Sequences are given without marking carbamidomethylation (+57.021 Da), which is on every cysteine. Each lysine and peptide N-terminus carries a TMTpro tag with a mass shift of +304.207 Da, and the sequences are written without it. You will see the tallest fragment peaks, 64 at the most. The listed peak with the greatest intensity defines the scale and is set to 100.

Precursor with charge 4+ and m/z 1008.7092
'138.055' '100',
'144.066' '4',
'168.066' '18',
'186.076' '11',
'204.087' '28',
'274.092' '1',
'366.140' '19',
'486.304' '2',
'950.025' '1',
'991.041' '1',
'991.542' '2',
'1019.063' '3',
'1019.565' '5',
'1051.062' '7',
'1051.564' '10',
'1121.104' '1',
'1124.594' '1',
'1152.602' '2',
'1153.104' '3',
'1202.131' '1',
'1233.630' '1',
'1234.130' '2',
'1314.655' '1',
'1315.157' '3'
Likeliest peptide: unidentified
Observed mass: 4030.808 Da

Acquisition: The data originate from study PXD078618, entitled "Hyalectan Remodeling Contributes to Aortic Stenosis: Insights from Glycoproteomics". The specimen is from Homo sapiens. Sample details: material: aortic valve leaflet; extract: guanidine HCl extract, glycopeptide enriched (HILIC-Z); multiplexed groups: control valve, noncalcified and calcified regions of diseased valve, pooled reference. Digest: trypsin. The peptide ions were fragmented by HCD; the mass spectrometer was Orbitrap Ascend.